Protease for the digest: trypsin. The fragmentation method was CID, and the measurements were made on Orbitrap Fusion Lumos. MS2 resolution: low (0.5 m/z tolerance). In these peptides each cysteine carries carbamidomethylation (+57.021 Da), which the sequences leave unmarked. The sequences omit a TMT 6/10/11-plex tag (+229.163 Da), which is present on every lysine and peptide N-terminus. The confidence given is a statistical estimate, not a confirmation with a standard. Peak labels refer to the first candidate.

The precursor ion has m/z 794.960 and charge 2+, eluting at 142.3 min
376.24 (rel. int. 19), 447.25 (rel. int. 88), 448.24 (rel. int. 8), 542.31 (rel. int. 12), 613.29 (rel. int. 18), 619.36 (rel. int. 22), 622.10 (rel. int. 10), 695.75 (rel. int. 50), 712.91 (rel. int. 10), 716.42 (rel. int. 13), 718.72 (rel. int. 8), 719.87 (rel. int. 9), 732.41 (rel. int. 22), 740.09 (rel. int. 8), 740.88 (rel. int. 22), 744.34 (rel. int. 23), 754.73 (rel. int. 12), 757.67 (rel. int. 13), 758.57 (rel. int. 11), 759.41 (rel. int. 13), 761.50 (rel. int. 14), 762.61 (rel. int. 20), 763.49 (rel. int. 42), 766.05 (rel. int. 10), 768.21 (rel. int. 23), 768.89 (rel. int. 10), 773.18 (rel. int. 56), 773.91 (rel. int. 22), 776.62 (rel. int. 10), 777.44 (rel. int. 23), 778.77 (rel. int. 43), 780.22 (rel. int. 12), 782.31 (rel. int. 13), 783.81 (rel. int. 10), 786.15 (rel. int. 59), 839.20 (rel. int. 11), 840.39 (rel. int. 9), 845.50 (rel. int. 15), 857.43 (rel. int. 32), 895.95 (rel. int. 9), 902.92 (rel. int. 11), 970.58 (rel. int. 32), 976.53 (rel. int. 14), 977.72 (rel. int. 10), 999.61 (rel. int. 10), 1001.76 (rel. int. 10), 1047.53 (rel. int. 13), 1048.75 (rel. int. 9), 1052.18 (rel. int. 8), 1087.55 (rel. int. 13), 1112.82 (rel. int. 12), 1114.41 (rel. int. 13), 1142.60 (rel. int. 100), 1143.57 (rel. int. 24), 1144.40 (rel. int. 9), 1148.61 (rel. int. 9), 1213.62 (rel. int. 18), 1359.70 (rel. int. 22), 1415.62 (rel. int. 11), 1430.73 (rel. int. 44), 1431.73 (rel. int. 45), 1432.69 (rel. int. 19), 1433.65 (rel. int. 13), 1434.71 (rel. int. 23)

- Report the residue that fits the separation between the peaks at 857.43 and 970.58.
  For a gap of 113.15, the match is leucine or isoleucine (L/I), with residue mass 113.08.

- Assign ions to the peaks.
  [(376.24, "y1 +K"), (447.25, "y2 +A"), (619.36, "y4 +GD"), (732.41, "y5 +L"), (845.50, "y6 +L"), (976.53, "y7 +M"), (1047.53, "y8 +A"), (1148.61, "y9 +T"), (542.31, "b3 +PNT"), (613.29, "b4 +A"), (744.34, "b5 +M"), (857.43, "b6 +L"), (970.58, "b7 +L"), (1142.60, "b9 +GD"), (1213.62, "b10 +A"), (786.15, "precursor-H2O++"), (448.24, "y2 13C"), (977.72, "y7 13C"), (1143.57, "b9 13C")]

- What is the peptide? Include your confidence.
  PNTAMLLGDAK (0.99)

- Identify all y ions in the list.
  y1, y2, y4, y5, y6, y7, y8 and y9.